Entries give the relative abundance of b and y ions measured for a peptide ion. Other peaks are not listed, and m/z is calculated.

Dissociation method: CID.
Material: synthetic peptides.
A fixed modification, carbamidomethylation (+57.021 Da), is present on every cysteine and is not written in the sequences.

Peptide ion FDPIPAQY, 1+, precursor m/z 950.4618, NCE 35
```
310.140 : 4.0 "y(2)+"
473.239 : 2.0 "b(4)+"
478.230 : 100.0 "y(4)+"
591.314 : 1.0 "y(5)+"
641.329 : 5.0 "b(6)+"
688.366 : 52.0 "y(6)+"
769.388 : 38.0 "b(7)+"
803.393 : 4.0 "y(7)+"
```

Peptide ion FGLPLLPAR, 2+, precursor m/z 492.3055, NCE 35
```
205.097 : 9.0 "b(2)+"
318.181 : 26.0 "b(3)+"
333.719 : 100.0 "y(6)++"
343.209 : 17.0 "y(3)+"
390.261 : 17.0 "y(7)++"
415.234 : 2.0 "b(4)+"
456.293 : 11.0 "y(4)+"
528.318 : 4.0 "b(5)+"
569.377 : 5.0 "y(5)+"
641.402 : 13.0 "b(6)+"
666.430 : 96.0 "y(6)+"
836.535 : 1.0 "y(8)+"
```

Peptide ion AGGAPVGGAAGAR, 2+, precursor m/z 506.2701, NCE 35
```
175.119 : 1.0 "y(1)+"
186.087 : 8.0 "b(3)+"
257.124 : 23.0 "b(4)+"
303.178 : 3.0 "y(3)+"
354.177 : 2.0 "b(5)+"
374.215 : 4.0 "y(4)+"
378.212 : 100.0 "y(9)++"
413.730 : 5.0 "y(10)++"
442.241 : 4.0 "y(11)++"
445.252 : 2.0 "y(5)+"
453.246 : 13.0 "b(6)+"
470.752 : 3.0 "y(12)++"
559.295 : 34.0 "y(7)+"
567.289 : 1.0 "b(8)+"
638.326 : 3.0 "b(9)+"
658.363 : 6.0 "y(8)+"
709.363 : 3.0 "b(10)+"
755.416 : 94.0 "y(9)+"
837.421 : 2.0 "b(12)+"
```

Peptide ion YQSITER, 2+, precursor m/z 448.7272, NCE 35
```
175.119 : 3.0 "y(1)+"
292.129 : 48.0 "b(2)+"
304.162 : 1.0 "y(2)+"
367.196 : 2.0 "y(6)++"
379.161 : 3.0 "b(3)+"
405.209 : 9.0 "y(3)+"
518.293 : 9.0 "y(4)+"
605.325 : 100.0 "y(5)+"
722.336 : 1.0 "b(6)+"
733.384 : 2.0 "y(6)+"
```

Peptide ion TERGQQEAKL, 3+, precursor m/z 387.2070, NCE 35
```
132.102 : 8.7 "y(1)+"
231.098 : 37.0 "b(2)+"
260.197 : 13.0 "y(2)+"
286.643 : 26.1 "b(5)++"
294.671 : 23.9 "y(5)++"
331.234 : 56.5 "y(3)+"
350.672 : 32.6 "b(6)++"
358.701 : 8.7 "y(6)++"
387.199 : 6.5 "b(3)+"
415.194 : 19.6 "b(7)++"
444.220 : 4.3 "b(4)+"
450.712 : 4.3 "b(8)++"
460.277 : 58.7 "y(4)+"
465.262 : 100.0 "y(8)++"
514.760 : 23.9 "b(9)++"
529.783 : 34.8 "y(9)++"
572.279 : 26.1 "b(5)+"
588.335 : 30.4 "y(5)+"
900.417 : 8.7 "b(8)+"
```

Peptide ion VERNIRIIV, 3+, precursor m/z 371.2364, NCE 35
```
118.086 : 4.0 "y(1)+"
385.219 : 3.0 "b(3)+"
441.269 : 11.0 "b(7)++"
442.295 : 4.0 "y(7)++"
497.811 : 100.0 "b(8)++"
500.355 : 2.0 "y(4)+"
506.817 : 6.0 "y(8)++"
```

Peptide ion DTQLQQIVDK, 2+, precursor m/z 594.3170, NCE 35
```
217.082 : 6.5 "b(2)+"
262.140 : 53.8 "y(2)+"
345.140 : 28.0 "b(3)+"
361.208 : 60.2 "y(3)+"
458.225 : 54.8 "b(4)+"
474.292 : 36.5 "y(4)+"
486.280 : 77.4 "y(8)++"
536.803 : 12.9 "y(9)++"
602.351 : 50.5 "y(5)+"
714.342 : 21.5 "b(6)+"
730.409 : 100.0 "y(6)+"
827.426 : 48.4 "b(7)+"
843.493 : 73.1 "y(7)+"
926.494 : 61.3 "b(8)+"
971.552 : 21.5 "y(8)+"
1041.521 : 16.1 "b(9)+"
```